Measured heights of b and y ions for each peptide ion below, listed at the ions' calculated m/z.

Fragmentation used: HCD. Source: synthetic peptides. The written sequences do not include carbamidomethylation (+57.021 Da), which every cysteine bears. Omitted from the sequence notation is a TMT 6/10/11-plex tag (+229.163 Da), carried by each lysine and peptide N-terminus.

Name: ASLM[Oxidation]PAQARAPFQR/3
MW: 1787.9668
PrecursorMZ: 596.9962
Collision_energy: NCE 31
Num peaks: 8
175.119 100 y1
501.323 50 b3
547.299 25 y4
571.315 25 y10^2
618.336 25 y5
648.359 50 b4
807.935 50 b13^2
816.449 50 b6

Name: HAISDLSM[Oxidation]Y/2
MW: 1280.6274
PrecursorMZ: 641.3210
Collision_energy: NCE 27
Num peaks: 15
182.081 9 y1
329.117 43 y2
367.229 11 b1
377.208 60 b5^2
416.149 23 y3
433.750 22 b6^2
438.266 16 b2
477.266 38 b7^2
550.784 16 b8^2
551.350 59 b3
638.382 16 b4
753.409 100 b5
866.493 85 b6
953.525 64 b7
1100.561 5 b8

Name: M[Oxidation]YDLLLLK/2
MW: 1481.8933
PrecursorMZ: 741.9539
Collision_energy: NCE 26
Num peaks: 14
376.276 66 y1
377.206 29 b1
489.360 45 y2
540.269 11 b2
602.444 39 y3
655.296 76 b3
715.528 30 y4
768.380 20 b4
828.612 100 y5
881.464 24 b5
943.639 15 y6
994.548 28 b6
1106.702 27 y7
1107.632 29 b7

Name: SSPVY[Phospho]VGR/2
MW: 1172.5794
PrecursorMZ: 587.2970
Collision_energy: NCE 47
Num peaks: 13
175.119 100 y1
232.140 49 y2
317.202 48 b1
331.209 25 y3
385.683 2 y6^2
404.234 91 b2
501.287 7 b3
574.238 11 y4
600.355 90 b4
673.307 6 y5
770.360 26 y6
843.385 15 b5
857.392 7 y7

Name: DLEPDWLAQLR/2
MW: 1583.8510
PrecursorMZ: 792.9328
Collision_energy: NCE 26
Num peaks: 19
175.119 14 y1
288.203 3 y2
345.197 22 b1
416.262 3 y3
458.281 13 b2
487.299 3 y4
587.324 65 b3
600.383 3 y5
786.462 100 y6
799.404 92 b5
901.489 2 y7
985.483 9 b6
998.542 56 y8
1098.567 10 b7
1127.584 14 y9
1169.604 9 b8
1240.668 18 y10
1297.663 7 b9
1410.747 8 b10

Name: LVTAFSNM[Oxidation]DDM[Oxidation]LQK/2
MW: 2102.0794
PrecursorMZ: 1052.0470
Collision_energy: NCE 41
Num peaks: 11
343.254 100 b1
376.276 42 y1
442.323 53 b2
504.334 23 y2
543.370 44 b3
614.407 33 b4
617.418 11 y3
761.476 15 b5
764.454 1 y4
848.508 8 b6
962.551 4 b7

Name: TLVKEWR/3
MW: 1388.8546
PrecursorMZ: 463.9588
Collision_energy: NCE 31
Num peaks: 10
175.119 12 y1
331.218 2 b1
361.198 52 y2
444.302 5 b2
450.818 14 b4^2
473.787 1 y5^2
515.339 100 b5^2
530.329 4 y6^2
543.370 2 b3
608.379 12 b6^2